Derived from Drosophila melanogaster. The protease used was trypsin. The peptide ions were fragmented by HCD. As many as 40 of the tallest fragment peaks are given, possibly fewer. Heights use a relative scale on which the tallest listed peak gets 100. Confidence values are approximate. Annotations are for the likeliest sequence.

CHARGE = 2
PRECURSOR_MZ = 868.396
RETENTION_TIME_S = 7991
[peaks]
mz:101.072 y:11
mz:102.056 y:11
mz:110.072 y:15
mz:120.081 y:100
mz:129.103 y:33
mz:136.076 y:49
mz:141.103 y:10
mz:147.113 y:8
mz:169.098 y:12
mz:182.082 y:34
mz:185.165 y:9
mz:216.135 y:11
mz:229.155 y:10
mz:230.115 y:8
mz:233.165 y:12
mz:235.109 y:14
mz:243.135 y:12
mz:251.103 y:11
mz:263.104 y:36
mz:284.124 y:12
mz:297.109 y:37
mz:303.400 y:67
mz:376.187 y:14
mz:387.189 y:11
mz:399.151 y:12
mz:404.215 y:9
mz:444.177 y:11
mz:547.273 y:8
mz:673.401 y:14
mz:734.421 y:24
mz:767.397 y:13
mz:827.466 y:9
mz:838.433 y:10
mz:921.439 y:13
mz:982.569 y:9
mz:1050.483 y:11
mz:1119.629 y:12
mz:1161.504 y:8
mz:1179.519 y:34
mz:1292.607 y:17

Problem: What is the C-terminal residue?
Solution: Tyrosine, symbol Y.

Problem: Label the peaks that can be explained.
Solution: 182.082 = y1 +Y, 297.109 = y2 +D, 444.177 = y3 +F, 216.135 = b2 +SK, 547.273 = b5 +TTE, 921.439 = b8 +TC[Carbamidomethyl]I, 1050.483 = b9 +E, 1179.519 = b10 +E, 1292.607 = b11 +L, 1161.504 = b10-18, 235.109 = FD-28 internal, 243.135 = IE internal, 263.104 = FD internal, 376.187 = LFD internal, 102.056 = imm E, 120.081 = imm F, 136.076 = imm Y

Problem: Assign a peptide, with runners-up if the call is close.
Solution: SKTTETC[Carbamidomethyl]IEELFDY 99%